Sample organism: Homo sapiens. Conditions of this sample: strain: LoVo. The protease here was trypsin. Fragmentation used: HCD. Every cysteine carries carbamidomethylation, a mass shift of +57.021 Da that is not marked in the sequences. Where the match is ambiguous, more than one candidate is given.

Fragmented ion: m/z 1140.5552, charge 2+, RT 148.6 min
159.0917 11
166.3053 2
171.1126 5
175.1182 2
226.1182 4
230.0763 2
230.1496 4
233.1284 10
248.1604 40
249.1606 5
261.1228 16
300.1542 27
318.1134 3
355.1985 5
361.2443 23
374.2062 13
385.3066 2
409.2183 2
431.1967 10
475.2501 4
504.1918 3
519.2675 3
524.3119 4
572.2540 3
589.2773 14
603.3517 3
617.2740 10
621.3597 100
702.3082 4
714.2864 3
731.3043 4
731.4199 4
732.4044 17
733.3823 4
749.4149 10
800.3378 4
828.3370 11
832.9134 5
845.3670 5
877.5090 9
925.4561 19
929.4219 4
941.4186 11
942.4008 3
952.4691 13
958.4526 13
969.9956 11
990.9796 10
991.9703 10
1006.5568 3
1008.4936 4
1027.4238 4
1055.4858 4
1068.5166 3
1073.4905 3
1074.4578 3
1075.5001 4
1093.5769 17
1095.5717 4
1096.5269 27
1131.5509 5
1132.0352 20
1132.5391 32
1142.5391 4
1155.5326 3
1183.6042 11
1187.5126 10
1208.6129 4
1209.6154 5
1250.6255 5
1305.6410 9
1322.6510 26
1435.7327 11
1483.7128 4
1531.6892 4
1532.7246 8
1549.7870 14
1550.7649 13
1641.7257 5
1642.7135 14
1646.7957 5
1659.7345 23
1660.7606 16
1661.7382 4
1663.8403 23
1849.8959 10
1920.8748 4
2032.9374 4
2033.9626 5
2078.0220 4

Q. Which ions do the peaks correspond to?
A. 248.1604 (y(2)), 361.2443 (y(3)), 524.3119 (y(4)), 621.3597 (y(5)), 749.4149 (y(6)), 877.5090 (y(7)), 1006.5568 (y(8)), 1093.5769 (y(9)), 1208.6129 (y(10)), 1322.6510 (y(11)), 1435.7327 (y(12)), 1549.7870 (y(13)), 1663.8403 (y(14)), 1849.8959 (y(15)), 925.4561 (y(15)(2+)), 990.9796 (y(16)(2+)), 1055.4858 (y(17)(2+)), 171.1126 (b(2)), 300.1542 (b(3)), 431.1967 (b(4)), 617.2740 (b(5)), 731.3043 (b(6)), 845.3670 (b(7)), 958.4526 (b(8)), 1187.5126 (b(10)), 1531.6892 (b(13)), 1659.7345 (b(14)), 2032.9374 (b(17)), 230.1496 (y(2)-18), 603.3517 (y(5)-18), 731.4199 (y(6)-18), 732.4044 (y(6)-17), 1305.6410 (y(11)-17), 1646.7957 (y(14)-17), 1075.5001 (y(18)-17(2+)), 714.2864 (b(6)-17), 828.3370 (b(7)-17), 941.4186 (b(8)-17), 1641.7257 (b(14)-18), 1642.7135 (b(14)-17), 589.2773 (a(5)), 1131.5509 (parent-18(2+)), 1132.0352 (parent-17(2+)), 226.1182 (int. QP), 230.0763 (int. ND), 233.1284 (int. PY-28), 261.1228 (int. PY), 318.1134 (int. GEM), 374.2062 (int. PYI), 504.1918 (int. GEMW), 159.0917 (Imm-W), 1132.5391 (parent-17(2+) M+1), 1209.6154 (y(10) M+1)

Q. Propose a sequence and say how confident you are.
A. LGEMWNNLNDSEKQPYITK
Posterior probability: 99%

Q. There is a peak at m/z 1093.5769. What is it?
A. m/z 1093.5769 represents y(9), namely the last 9 residues (SEKQPYITK), charge 1+.

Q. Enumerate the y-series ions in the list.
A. y2, y3, y4, y5, y6, y7, y8, y9, y10, y11, y12, y13, y14, y15, y16 and y17.